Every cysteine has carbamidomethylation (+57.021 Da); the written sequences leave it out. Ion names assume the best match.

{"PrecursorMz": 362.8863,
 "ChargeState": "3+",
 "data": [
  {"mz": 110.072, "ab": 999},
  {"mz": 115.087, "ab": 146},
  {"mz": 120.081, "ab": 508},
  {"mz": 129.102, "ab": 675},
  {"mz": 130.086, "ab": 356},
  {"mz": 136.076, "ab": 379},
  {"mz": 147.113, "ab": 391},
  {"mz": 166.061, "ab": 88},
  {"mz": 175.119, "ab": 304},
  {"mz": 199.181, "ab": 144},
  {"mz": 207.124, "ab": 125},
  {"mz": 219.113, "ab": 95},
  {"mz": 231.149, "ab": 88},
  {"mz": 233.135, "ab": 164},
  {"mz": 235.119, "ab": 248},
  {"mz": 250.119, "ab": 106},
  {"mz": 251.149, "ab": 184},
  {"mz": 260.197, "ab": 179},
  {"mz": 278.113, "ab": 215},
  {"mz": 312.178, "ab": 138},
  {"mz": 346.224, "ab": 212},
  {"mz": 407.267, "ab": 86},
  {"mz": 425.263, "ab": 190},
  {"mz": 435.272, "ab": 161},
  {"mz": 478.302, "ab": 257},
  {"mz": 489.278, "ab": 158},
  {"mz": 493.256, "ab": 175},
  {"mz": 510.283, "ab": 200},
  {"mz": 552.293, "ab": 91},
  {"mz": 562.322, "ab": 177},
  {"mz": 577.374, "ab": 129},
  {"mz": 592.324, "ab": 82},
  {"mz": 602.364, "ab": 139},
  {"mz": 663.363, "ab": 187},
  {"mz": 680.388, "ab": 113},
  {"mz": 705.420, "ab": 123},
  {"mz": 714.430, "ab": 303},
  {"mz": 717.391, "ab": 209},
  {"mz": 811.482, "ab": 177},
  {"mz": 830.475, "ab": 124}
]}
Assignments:
mz,ion
147.11,y1
260.20,y2
407.27,y3
478.30,y4
577.37,y5
714.43,y6
811.48,y7
510.28,b4
680.39,b6
129.10,y1-18
130.09,y1-17
493.26,b4-17
592.32,b5-17
663.36,b6-17
207.12,int(PH-28)
219.11,int(AF)
235.12,int(PH)
552.29,int(PHVAF)
110.07,imm(H)
120.08,imm(F)
Ranked matches:
- KFPHVAFLK (0.99)
Mods: none | Calculated mass: 1085.6386 Da | Mass error: -1.4 ppm | Intensity explained: 61% | Source protein: Thioredoxin domain-containing protein (LOC104582621, I1HHU7) | Protein positions: 62-70 | Species: Brachypodium distachyon | Order taken from the database: K1-F2

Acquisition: Derived from Brachypodium distachyon. Sample conditions: material: leaf; health: healthy; extract: co-immunoprecipitation eluate, in-gel trypsin digest. Proteolysis: trypsin. Measurements were performed with Q Exactive HF as the instrument. Processing: isotope clusters collapsed and converted to charge 1; other peaks left as measured.